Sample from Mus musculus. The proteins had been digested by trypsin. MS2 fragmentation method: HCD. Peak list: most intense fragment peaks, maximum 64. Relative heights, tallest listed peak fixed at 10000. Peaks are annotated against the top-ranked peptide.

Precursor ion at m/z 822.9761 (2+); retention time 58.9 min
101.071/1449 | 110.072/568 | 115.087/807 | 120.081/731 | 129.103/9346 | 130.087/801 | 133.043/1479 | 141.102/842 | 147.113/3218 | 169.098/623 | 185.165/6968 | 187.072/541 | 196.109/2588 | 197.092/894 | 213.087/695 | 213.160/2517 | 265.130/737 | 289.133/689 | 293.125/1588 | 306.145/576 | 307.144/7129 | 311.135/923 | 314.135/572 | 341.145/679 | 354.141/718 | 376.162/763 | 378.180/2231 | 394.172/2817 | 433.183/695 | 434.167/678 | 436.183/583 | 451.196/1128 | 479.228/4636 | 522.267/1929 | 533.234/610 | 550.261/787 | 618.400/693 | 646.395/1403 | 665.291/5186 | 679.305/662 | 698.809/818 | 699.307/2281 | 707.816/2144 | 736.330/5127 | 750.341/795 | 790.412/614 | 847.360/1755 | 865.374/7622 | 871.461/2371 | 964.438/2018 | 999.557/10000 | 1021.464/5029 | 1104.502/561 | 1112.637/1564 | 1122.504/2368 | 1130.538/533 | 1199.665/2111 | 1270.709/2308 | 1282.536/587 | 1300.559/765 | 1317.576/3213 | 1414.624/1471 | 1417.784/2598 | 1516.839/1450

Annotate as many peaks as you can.
101.071 immonium Q
120.081 immonium F
129.103 y1-18
130.087 y1-17
147.113 y1
618.400 a6
646.395 b6
999.557 y9
1112.637 y10
1199.665 y11
1270.709 y12
1417.784 y13
1516.839 y14

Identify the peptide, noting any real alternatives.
{"KVFASLPQVERGVSK": "99%"}

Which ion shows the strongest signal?
m/z 999.557 corresponds to y9, i.e. the last 9 residues (PQVERGVSK), charge 1+.

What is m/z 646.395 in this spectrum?
The peak at m/z 646.395 is assigned to b6, which represents the first 6 residues (KVFASL), charge 1+.